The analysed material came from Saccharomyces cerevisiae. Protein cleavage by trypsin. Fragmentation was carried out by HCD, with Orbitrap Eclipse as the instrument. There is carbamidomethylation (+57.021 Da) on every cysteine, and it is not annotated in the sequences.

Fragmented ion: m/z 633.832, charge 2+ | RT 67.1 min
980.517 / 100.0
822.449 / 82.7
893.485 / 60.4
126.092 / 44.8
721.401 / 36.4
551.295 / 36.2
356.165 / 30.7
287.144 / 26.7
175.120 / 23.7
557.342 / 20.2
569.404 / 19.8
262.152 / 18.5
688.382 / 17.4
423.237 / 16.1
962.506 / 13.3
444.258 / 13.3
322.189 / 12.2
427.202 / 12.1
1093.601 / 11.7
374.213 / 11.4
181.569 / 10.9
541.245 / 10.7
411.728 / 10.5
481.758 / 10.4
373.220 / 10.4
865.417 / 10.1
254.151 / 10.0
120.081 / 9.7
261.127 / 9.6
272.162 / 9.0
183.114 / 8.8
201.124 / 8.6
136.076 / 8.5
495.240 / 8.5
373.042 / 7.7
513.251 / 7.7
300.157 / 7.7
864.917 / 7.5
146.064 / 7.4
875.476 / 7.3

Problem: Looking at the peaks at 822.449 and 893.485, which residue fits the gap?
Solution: The distance between the peaks is 71.036, which fits the residue mass of alanine (A), 71.037.

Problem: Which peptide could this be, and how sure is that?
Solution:
- [+42.0106]-MLSATK[+42.0106]QTFR - 99%

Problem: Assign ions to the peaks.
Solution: y8 (980.517), y6 (822.449), y7 (893.485), K(ac)-NH3 immonium (126.092), y5 (721.401), y4 (551.295), b3-H2O (356.165), b2 (287.144), y1 (175.120), y3 (423.237), y8-H2O (962.506), y2 (322.189), b4-H2O (427.202), y9 (1093.601), y6^2+ (411.728), y8-H2O^2+ (481.758), internal TK[+42.0106]-H2O (254.151), F immonium (120.081), internal TK[+42.0106] (272.162), internal LS-H2O (183.114), internal LS (201.124), a1 (146.064), y7-H2O (875.476)